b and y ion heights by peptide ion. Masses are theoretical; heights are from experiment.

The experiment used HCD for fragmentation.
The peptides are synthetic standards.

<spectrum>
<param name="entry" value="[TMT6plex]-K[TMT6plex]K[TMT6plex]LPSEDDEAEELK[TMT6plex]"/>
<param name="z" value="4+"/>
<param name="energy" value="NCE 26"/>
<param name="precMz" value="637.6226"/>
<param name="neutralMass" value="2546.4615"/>
<MZ>245.18 294.22 315.57 353.26 376.28 414.62 457.64 472.85 489.36 495.98 529.39 534.32 577.34 587.43 601.02 618.40 621.43 644.03</MZ>
<int>4 2 2 6 80 3 7 4 58 27 14 100 98 1 60 42 3 37</int>
<ann>"y2^2+" "b1^2+" "b2^3+" "b3^3+" "y1" "b5^3+" "b6^3+" "b2^2+" "y2" "b7^3+" "b3^2+" "b8^3+" "b9^3+" "b1" "b10^3+" "y3" "b5^2+" "b11^3+"</ann>
</spectrum>

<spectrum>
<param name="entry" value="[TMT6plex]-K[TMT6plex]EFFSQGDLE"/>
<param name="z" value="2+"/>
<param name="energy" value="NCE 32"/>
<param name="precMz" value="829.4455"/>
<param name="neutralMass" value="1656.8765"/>
<MZ>148.06 261.14 549.32 587.43 613.35 641.86 699.38 716.47 755.92 863.54 1010.61 1097.64 1225.70 1397.75</MZ>
<int>2 4 8 3 14 8 100 4 13 3 3 3 2 2</int>
<ann>"y1" "y2" "b5^2+" "b1" "b6^2+" "b7^2+" "b8^2+" "b2" "b9^2+" "b3" "b4" "b5" "b6" "b8"</ann>
</spectrum>

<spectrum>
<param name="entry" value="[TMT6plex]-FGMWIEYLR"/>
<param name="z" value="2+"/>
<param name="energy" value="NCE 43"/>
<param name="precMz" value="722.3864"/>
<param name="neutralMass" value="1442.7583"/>
<MZ>175.12 288.20 377.24 434.26 451.27 565.30 580.31 693.39 751.38 864.46 879.47 993.51 1067.53 1156.57</MZ>
<int>100 15 22 33 44 87 5 13 82 33 11 43 19 6</int>
<ann>"y1" "y2" "b1" "b2" "y3" "b3" "y4" "y5" "b4" "b5" "y6" "b6" "y8" "b7"</ann>
</spectrum>

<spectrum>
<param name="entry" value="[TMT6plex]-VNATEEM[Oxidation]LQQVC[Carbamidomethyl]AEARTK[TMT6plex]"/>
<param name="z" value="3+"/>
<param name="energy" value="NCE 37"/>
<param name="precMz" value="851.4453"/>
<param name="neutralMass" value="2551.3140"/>
<MZ>329.24 352.73 376.28 443.28 452.77 477.32 514.32 532.79 582.32 615.37 646.35 704.46 710.38 744.41 766.92 833.50 873.45 904.54 1020.49 1064.57 1133.57 1163.64 1291.70 1419.76</MZ>
<int>82 64 45 45 18 45 45 18 9 45 27 27 27 64 36 9 100 27 27 55 18 36 27 9</int>
<ann>"b1" "y4^2+" "y1" "b2" "y6^2+" "y2" "b3" "y7^2+" "y8^2+" "b4" "y9^2+" "y4" "y10^2+" "b5" "y11^2+" "y5" "b6" "y6" "b7" "y7" "b8" "y8" "y9" "y10"</ann>
</spectrum>

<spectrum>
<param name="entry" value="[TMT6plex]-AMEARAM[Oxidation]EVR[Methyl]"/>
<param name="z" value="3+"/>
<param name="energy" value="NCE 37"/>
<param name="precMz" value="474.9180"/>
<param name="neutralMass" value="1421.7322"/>
<MZ>189.13 288.20 301.21 394.72 396.21 417.25 430.24 431.73 432.25 503.75 561.29 564.28 568.28 632.33 635.32</MZ>
<int>100 95 21 20 2 26 5 21 46 5 95 4 12 22 10</int>
<ann>"y1" "y2" "b1" "b5^2+" "y6^2+" "y3" "b6^2+" "y7^2+" "b2" "b7^2+" "b3" "y4" "b8^2+" "b4" "y5"</ann>
</spectrum>

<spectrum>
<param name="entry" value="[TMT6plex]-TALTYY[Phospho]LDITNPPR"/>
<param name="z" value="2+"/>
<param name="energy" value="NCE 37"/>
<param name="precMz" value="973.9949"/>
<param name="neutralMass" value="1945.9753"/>
<MZ>175.12 272.17 331.22 369.22 402.26 483.27 515.34 584.32 616.39 697.40 779.45 812.43 925.51 1022.48 1135.56 1168.54 1250.59 1331.60 1363.67 1432.65 1545.73 1616.77 1772.87</MZ>
<int>26 10 50 100 81 19 58 15 30 74 17 8 41 10 4 3 16 5 2 7 4 4 4</int>
<ann>"y1" "y2" "b1" "y3" "b2" "y4" "b3" "y5" "b4" "y6" "b5" "y7" "y8" "b6" "b7" "y9" "b8" "y10" "b9" "y11" "y12" "y13" "b13"</ann>
</spectrum>

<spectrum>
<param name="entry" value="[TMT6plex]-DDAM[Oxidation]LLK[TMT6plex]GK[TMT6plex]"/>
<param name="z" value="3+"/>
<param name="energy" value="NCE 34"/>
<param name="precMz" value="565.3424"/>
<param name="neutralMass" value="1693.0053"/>
<MZ>345.20 376.28 395.78 433.30 452.32 460.22 508.87 531.26 582.38 617.90 631.36 659.88 675.41 678.30 790.56 791.38 904.46</MZ>
<int>38 25 25 51 32 100 34 19 6 41 14 6 12 7 8 6 3</int>
<ann>"b1" "y1" "y3^2+" "y2" "y4^2+" "b2" "y5^2+" "b3" "y6^2+" "y7^2+" "b7^2+" "b8^2+" "y8^2+" "b4" "y3" "b5" "b6"</ann>
</spectrum>

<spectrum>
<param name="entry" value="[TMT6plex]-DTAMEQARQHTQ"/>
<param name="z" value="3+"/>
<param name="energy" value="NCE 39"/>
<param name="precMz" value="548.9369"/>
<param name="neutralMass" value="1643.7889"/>
<MZ>147.08 248.12 257.12 345.20 385.18 446.24 517.28 566.78 630.81 648.32 669.34 699.34 740.38 749.87 777.37 868.44 905.42 976.46 997.48</MZ>
<int>68 30 1 39 4 27 100 75 71 51 9 42 13 4 25 7 8 5 5</int>
<ann>"y1" "y2" "y4^2+" "b1" "y3" "b2" "b3" "b8^2+" "b9^2+" "b4" "y5" "b10^2+" "y6" "b11^2+" "b5" "y7" "b6" "b7" "y8"</ann>
</spectrum>

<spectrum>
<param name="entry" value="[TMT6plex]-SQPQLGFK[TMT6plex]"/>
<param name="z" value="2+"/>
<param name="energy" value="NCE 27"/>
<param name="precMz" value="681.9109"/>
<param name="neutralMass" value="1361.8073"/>
<MZ>317.20 376.28 445.26 459.78 523.34 523.81 542.31 580.37 670.37 693.45 783.46 821.51 840.48 918.56 987.55 1046.62</MZ>
<int>27 26 100 7 7 2 2 39 14 19 20 4 6 79 7 7</int>
<ann>"b1" "y1" "b2" "y6^2+" "y2" "y7^2+" "b3" "y3" "b4" "y4" "b5" "y5" "b6" "y6" "b7" "y7"</ann>
</spectrum>

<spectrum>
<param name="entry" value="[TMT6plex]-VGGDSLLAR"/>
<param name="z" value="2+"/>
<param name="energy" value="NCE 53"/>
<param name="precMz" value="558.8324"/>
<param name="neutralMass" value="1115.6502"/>
<MZ>175.12 246.16 329.24 359.24 386.26 443.28 472.32 558.31 559.36 645.34 674.38 758.42 788.43</MZ>
<int>100 16 24 7 12 16 3 70 39 39 3 4 1</int>
<ann>"y1" "y2" "b1" "y3" "b2" "b3" "y4" "b4" "y5" "b5" "y6" "b6" "y8"</ann>
</spectrum>

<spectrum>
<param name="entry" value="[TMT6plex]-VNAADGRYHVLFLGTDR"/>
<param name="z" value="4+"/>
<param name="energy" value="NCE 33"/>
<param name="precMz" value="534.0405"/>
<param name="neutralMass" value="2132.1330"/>
<MZ>175.12 290.15 329.24 391.19 405.21 438.24 443.28 448.22 457.26 475.93 514.32 538.79 561.30 607.32 656.85 700.38 708.37 713.39 717.39 774.90 786.93 821.45 913.51 920.52 1076.57</MZ>
<int>22 1 5 3 15 3 7 35 12 2 9 12 28 100 27 17 37 14 2 2 4 14 1 2 1</int>
<ann>"y1" "y2" "b1" "y3" "b9^3+" "b10^3+" "b2" "y4" "b7^2+" "b11^3+" "b3" "b8^2+" "y5" "b9^2+" "b10^2+" "b5" "y6" "b11^2+" "y12^2+" "y13^2+" "b12^2+" "y7" "b7" "y8" "b8"</ann>
</spectrum>

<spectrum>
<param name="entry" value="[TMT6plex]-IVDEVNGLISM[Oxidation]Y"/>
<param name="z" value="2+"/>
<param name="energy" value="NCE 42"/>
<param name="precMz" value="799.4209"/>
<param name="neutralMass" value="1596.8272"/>
<MZ>182.08 329.12 343.25 416.15 442.32 557.35 686.39 785.46 899.50 956.53 1069.61 1182.69</MZ>
<int>3 10 32 4 21 69 100 45 33 83 16 1</int>
<ann>"y1" "y2" "b1" "y3" "b2" "b3" "b4" "b5" "b6" "b7" "b8" "b9"</ann>
</spectrum>

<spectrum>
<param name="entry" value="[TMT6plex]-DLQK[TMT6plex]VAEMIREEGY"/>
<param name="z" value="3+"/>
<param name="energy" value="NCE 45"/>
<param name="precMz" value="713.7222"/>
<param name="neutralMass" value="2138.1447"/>
<MZ>182.08 239.10 345.20 458.28 472.30 521.84 557.36 586.34 621.88 653.29 687.40 743.94 766.37 777.41 897.41 897.98 1026.46 1097.49 1196.56</MZ>
<int>28 14 100 37 48 33 31 34 98 8 34 9 6 3 17 6 6 18 13</int>
<ann>"y1" "y2" "b1" "b2" "b4^2+" "b5^2+" "b6^2+" "b3" "b7^2+" "y5" "b8^2+" "b9^2+" "y6" "y11^2+" "y7" "y13^2+" "y8" "y9" "y10"</ann>
</spectrum>